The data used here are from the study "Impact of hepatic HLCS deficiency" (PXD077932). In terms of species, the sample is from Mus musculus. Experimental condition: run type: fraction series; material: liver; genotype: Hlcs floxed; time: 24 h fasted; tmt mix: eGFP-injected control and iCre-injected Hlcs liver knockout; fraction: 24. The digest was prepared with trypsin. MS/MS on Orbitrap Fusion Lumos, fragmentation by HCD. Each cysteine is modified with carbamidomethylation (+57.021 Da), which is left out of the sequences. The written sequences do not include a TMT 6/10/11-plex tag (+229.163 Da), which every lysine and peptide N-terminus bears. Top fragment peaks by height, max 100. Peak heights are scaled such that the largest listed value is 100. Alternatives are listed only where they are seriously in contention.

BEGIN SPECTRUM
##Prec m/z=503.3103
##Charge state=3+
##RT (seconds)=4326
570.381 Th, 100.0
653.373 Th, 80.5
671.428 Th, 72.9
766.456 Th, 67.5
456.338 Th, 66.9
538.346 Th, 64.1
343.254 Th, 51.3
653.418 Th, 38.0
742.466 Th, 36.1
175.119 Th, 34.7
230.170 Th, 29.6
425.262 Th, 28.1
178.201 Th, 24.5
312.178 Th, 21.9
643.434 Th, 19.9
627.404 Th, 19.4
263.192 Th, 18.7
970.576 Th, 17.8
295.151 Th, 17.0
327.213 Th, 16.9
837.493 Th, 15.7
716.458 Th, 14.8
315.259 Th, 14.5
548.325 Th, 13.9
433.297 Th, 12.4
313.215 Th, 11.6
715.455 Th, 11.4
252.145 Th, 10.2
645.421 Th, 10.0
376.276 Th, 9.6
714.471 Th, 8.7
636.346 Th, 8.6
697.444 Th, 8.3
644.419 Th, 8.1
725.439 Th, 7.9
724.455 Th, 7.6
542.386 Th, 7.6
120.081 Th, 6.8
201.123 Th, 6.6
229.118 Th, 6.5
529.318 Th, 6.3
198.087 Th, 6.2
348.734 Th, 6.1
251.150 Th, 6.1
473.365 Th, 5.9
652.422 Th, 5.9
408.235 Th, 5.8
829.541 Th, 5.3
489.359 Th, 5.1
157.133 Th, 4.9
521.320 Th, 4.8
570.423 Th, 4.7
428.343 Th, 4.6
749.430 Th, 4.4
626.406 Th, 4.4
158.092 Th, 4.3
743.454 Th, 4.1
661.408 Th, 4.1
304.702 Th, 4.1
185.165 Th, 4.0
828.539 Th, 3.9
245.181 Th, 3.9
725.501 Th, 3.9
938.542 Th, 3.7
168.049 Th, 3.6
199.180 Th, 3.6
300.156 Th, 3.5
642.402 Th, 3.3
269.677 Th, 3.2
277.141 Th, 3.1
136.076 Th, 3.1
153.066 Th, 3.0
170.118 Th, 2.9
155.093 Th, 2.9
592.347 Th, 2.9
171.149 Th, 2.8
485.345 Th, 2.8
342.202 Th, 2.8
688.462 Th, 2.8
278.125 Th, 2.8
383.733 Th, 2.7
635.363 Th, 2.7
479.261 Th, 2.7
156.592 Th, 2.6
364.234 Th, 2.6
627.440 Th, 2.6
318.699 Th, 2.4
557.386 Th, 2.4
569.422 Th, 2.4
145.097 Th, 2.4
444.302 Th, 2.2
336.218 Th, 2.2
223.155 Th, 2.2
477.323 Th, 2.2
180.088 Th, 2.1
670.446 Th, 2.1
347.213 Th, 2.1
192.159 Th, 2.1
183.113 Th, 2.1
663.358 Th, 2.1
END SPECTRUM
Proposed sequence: ILNTALDLLHR
ID confidence: secure
PTMs: only the fixed ones
Molecular formula: C65[13C]4H119N18[15N]O18
Monoisotopic mass: 1506.9085 Da
Intensity explained: 72%
Cleavages seen: 10 of 10
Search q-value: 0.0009
Organism: Mus musculus
Peptide ends: one end was not made by the enzyme
Stretches of unproven order: none
Assigned peaks:
m/z 570.381: b3
m/z 653.373: y5
m/z 671.428: b4
m/z 766.456: y6
m/z 456.338: b2
m/z 538.346: y4
m/z 343.254: b1
m/z 653.418: b4-H2O
m/z 742.466: b5
m/z 175.119: y1
m/z 230.170: tag ion
m/z 425.262: y3
m/z 312.178: y2
m/z 643.434: a4
m/z 970.576: b7
m/z 295.151: y2-NH3
m/z 837.493: y7
m/z 315.259: a1
m/z 714.471: a5
m/z 636.346: y5-NH3
m/z 725.439: b5-NH3
m/z 724.455: b5-H2O
m/z 542.386: a3
m/z 201.123: LD-CO internal
m/z 229.118: LD internal
m/z 251.150: LH internal
m/z 408.235: y3-NH3
m/z 521.320: y4-NH3
m/z 428.343: a2
m/z 749.430: y6-NH3
m/z 158.092: y1-NH3
m/z 938.542: y8
m/z 300.156: ALD internal
m/z 269.677: y4++
m/z 342.202: LDL internal
m/z 383.733: y6++
m/z 635.363: y5-H2O
m/z 479.261: DLLH internal
m/z 156.592: y2++
m/z 364.234: LLH internal
m/z 223.155: LH-CO internal